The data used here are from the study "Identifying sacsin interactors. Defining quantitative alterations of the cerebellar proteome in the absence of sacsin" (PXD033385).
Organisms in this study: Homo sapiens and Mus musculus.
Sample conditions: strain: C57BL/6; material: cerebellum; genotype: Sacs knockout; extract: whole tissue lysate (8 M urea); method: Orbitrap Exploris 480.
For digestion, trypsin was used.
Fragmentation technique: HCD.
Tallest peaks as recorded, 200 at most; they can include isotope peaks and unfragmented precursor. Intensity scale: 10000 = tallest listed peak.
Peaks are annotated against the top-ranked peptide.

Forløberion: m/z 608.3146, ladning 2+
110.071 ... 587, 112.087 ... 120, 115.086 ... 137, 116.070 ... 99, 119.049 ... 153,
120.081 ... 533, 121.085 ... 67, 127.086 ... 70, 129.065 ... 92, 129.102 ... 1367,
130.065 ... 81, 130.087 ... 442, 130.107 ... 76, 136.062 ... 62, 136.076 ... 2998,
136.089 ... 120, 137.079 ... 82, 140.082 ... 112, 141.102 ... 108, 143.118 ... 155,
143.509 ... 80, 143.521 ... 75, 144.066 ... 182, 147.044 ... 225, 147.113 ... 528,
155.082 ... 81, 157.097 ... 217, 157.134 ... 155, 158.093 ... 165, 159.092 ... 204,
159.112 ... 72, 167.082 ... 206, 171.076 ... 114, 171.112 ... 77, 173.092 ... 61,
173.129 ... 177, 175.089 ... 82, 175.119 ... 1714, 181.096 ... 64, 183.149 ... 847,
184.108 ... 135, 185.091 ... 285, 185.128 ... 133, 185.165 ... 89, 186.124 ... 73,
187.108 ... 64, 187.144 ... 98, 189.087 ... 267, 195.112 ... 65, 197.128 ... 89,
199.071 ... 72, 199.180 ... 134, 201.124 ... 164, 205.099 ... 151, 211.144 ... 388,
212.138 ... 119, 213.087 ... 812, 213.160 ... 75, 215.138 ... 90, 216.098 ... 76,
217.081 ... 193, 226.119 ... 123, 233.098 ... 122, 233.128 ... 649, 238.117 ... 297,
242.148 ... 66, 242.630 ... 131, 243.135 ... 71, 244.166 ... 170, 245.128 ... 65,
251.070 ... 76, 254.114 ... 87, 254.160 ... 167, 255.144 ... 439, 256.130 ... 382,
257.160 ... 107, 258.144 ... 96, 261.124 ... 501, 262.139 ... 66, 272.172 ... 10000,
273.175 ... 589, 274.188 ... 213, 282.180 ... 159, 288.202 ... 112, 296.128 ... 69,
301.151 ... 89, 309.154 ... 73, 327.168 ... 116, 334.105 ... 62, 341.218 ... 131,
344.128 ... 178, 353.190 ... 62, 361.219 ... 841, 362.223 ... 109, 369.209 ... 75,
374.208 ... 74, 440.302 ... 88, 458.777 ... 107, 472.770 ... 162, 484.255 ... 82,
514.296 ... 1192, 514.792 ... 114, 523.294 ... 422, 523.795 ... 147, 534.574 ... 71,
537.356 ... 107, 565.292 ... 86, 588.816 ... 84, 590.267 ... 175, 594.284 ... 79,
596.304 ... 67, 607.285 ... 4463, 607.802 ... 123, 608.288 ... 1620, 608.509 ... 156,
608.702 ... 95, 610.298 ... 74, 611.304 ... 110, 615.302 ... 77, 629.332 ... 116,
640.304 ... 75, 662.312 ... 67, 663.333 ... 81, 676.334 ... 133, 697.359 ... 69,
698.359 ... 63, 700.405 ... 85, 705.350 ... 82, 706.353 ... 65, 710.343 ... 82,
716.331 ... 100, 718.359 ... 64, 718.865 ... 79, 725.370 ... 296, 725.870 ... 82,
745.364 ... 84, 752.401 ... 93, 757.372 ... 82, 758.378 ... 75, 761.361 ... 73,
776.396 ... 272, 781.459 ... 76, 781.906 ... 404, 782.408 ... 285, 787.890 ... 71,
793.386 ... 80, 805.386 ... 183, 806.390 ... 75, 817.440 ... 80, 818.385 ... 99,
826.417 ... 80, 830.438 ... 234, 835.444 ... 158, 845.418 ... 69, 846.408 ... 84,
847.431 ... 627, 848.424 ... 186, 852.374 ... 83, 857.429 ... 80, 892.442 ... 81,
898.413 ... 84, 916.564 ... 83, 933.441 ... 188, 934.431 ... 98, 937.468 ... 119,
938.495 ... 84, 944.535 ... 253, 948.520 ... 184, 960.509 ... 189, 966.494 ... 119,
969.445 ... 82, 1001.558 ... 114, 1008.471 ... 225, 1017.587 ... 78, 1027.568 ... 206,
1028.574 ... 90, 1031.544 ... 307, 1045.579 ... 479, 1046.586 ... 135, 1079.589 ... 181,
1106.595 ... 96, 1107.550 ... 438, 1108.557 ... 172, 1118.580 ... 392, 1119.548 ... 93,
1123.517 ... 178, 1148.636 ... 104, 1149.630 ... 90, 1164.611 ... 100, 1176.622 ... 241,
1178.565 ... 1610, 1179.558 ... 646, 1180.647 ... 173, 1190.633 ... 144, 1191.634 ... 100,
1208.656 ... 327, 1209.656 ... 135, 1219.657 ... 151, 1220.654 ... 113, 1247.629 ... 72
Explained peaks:
y_1 175.119
y_2 288.202
y_4 514.296
y_5 629.332
y_6 776.396
y_7 847.431
y_8 960.509
y_9 1031.544
y_10 1118.580
b_2 185.091
b_3 256.130
b_4 369.209
y_1-NH3 158.093
y_5-H2O 611.304
b_2-H2O 167.082
b_3-H2O 238.117
a_2 157.097
a_4 341.218
imm R-NH3 112.087
imm F 120.081
imm F 13C 121.085
Possible identities:
* PSALAFDPELR	good, 90%
PTMs: none | Molecular formula: C55H86N14O17 | Precursor error: -12.2 ppm | Matched intensity: 13% | Backbone bonds with an ion: 9 of 10 | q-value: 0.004 | Peptide ends: one end was not made by the enzyme | Stretches of unproven order: P8-E9